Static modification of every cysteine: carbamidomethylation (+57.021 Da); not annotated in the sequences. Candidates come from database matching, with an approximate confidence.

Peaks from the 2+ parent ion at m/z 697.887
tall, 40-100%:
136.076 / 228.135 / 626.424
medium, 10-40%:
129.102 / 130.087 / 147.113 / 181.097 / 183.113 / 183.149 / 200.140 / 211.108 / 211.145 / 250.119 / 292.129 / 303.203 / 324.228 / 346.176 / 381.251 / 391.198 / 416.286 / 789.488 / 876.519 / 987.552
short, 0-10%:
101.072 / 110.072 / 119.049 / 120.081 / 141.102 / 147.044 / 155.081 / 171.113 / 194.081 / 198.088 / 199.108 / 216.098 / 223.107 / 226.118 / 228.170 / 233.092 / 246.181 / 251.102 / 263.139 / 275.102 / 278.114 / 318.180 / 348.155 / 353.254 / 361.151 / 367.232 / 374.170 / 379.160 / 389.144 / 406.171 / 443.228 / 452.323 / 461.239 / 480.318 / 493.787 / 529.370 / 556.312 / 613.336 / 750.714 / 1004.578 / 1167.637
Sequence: LNYQSYPLLGVK, probability 99%
Molecular formula: C66H103N15O18
Explained intensity: 80%
Cleavages seen: 10 of 11
Neutral mass: 1393.759 Da
Ion assignments: 101.072 -> Imm-Q | 129.102 -> y1-18 | 130.087 -> y1-17 | 136.076 -> Imm-Y | 147.113 -> y1 | 171.113 -> internal LG | 183.149 -> internal PL-28 | 198.088 -> internal QS-18 | 200.140 -> a2 | 211.108 -> b2-17 | 211.145 -> internal PL | 216.098 -> internal QS | 223.107 -> internal SY-28 | 228.135 -> b2 | 228.170 -> y2-18 | 233.092 -> internal SY-18 | 246.181 -> y2 | 250.119 -> internal NY-28 | 251.102 -> internal SY | 278.114 -> internal NY | 292.129 -> internal YQ | 303.203 -> y3 | 324.228 -> internal PLL | 348.155 -> internal SYP | 361.151 -> internal YQS-18 | 374.170 -> b3-17 | 379.160 -> internal YQS | 381.251 -> internal PLLG | 391.198 -> b3 | 406.171 -> internal NYQ | 416.286 -> y4 | 461.239 -> internal SYPL | 480.318 -> internal PLLGV | 493.787 -> y9-18^2 | 529.370 -> y5 | 626.424 -> y6 | 789.488 -> y7 | 876.519 -> y8 | 987.552 -> y9-17 | 1004.578 -> y9 | 1167.637 -> y10

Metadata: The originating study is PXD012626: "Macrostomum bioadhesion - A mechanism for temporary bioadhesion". Organism of origin: Macrostomum lignano. Sample conditions: strain: DV1. For digestion, trypsin was used. MS instrument: Q Exactive | fragmentation: HCD.